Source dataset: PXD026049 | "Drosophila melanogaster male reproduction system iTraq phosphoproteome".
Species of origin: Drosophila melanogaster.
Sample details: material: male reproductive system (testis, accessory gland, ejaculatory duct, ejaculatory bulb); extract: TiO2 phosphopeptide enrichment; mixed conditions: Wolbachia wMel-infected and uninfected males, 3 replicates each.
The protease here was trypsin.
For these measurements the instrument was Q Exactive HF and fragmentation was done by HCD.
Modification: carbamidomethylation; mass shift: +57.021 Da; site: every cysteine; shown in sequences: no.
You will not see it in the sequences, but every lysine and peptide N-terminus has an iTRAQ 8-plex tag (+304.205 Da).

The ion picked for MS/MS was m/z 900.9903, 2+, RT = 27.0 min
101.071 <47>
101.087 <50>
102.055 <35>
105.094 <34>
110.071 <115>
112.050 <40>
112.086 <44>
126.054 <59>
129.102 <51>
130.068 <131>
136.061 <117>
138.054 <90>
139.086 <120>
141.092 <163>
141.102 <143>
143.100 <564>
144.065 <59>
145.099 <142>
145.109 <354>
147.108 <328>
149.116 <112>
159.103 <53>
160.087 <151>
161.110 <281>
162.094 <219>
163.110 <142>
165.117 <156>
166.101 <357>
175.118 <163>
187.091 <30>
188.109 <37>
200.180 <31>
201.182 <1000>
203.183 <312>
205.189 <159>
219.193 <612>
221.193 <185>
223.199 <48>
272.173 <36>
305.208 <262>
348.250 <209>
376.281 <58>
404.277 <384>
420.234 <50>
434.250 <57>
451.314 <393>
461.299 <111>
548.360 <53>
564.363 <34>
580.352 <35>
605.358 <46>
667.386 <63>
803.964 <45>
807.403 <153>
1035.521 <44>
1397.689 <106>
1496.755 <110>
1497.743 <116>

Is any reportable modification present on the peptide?
No, nothing to report.

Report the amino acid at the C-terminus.
Lysine (K).

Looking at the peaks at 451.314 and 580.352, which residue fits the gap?
For a gap of 129.038, the match is glutamate (E), with residue mass 129.043.

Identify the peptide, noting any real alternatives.
VGGSSDVEVSEK
Probability correct: 99%

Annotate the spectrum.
{"102.06": "immonium E", "305.21": "cleaved tag", "376.28": "a1", "404.28": "b1", "451.31": "y1", "461.30": "b2", "580.35": "y2", "605.36": "b4", "667.39": "y3", "807.40": "b6", "1035.52": "b8", "1397.69": "y11"}